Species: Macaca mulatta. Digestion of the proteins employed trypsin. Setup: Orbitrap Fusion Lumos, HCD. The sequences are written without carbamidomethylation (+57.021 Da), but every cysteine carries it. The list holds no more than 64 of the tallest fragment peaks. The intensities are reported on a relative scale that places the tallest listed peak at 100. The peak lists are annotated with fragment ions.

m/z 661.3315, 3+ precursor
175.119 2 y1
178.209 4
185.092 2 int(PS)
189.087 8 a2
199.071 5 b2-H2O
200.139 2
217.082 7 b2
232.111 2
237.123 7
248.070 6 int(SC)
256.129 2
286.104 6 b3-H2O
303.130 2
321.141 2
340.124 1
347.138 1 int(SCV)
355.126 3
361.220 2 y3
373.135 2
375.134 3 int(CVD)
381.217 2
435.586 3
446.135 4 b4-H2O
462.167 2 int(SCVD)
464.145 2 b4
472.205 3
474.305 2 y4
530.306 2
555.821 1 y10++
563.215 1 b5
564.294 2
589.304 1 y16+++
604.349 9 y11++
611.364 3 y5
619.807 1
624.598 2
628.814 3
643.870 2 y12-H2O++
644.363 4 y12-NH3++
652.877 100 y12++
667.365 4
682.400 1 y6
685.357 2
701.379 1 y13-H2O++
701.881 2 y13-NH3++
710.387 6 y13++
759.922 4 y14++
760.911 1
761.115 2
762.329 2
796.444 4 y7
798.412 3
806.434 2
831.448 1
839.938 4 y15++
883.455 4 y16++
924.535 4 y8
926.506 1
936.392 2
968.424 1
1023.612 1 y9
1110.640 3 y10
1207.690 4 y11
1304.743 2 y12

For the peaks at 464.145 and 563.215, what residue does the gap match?
Spacing 99.070 -> valine (V), residue mass 99.068.

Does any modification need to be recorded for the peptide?
Negative.

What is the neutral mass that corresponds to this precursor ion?
1980.973 Da [(m/z − 1.00728) × 3].

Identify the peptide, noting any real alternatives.
DTSCVDPPSVKNAHIVSR, 0.99